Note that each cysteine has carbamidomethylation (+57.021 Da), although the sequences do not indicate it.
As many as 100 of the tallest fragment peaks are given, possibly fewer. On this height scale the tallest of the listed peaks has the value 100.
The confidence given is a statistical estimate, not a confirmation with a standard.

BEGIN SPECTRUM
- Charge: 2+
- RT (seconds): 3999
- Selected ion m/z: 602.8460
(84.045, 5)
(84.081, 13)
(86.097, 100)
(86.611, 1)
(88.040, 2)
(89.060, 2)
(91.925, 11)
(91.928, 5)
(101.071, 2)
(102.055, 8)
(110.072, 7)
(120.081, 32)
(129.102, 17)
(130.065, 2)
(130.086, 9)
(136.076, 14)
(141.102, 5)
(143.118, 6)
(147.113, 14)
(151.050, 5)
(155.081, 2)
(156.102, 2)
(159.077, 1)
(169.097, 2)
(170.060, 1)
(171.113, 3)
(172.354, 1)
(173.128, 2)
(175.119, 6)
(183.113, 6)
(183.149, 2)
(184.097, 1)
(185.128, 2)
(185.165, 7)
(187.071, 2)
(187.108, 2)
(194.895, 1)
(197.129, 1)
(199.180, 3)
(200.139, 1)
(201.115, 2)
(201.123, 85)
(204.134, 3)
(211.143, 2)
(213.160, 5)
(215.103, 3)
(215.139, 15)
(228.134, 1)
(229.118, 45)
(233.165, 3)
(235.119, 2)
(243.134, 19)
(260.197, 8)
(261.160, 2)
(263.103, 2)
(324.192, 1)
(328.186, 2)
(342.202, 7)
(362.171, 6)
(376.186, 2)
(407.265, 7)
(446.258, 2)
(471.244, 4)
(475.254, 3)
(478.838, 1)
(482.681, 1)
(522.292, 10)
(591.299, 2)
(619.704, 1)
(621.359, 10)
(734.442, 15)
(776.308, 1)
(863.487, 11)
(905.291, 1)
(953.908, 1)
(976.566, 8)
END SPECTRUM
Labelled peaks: 147.113 -> y1, 260.197 -> y2, 407.265 -> y3, 522.292 -> y4, 621.359 -> y5, 734.442 -> y6, 863.487 -> y7, 976.566 -> y8, 229.118 -> b2, 342.202 -> b3, 471.244 -> b4, 129.102 -> y1-H2O, 130.086 -> y1-NH3, 324.192 -> b3-H2O, 88.040 -> a1, 201.123 -> a2, 185.165 -> internal IV-CO, 187.108 -> internal VD-CO, 213.160 -> internal IV, 215.103 -> internal VD, 215.139 -> internal LE-CO, 233.165 -> internal FL-CO, 243.134 -> internal LE, 261.160 -> internal FL, 263.103 -> internal DF, 328.186 -> internal IVD, 362.171 -> internal VDF, 376.186 -> internal DFL, 475.254 -> internal IVDF, 84.045 -> imm. E-H2O, 84.081 -> imm. K-NH3, 86.097 -> imm. L/I, 102.055 -> imm. E, 120.081 -> imm. F
Leading candidate: DLLEIVDFLK (prob. 99%)
Modifications: none; Chemical formula: C57H93N11O17; Calculated mass: 1203.6751 Da; Error: +2.0 ppm; Explained intensity: 80%; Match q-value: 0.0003; Protein: ATP-dependent zinc metalloprotease FtsH (ftsH, B5Y8Z9); Neutral mass: 1203.677 Da; Residues whose order the peaks leave open: D1-L2

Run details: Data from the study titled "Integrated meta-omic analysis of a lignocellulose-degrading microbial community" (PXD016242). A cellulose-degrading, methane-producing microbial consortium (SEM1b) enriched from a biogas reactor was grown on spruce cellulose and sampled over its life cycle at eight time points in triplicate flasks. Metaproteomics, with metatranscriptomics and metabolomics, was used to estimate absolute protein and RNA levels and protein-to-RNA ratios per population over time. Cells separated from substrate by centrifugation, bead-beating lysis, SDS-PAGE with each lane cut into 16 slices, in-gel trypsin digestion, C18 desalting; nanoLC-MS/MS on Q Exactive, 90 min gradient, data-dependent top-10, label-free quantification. Recorded for this sample: organism: SEM1b microbial consortium (Ruminiclostridium thermocellum, Coprothermobacter proteolyticus, Methanothermobacter thermautotrophicus and others); material: cells from culture; medium: spruce cellulose medium; time: 13 h. Cleaved with trypsin. Peptides were fragmented with HCD and the spectra were recorded on Q Exactive.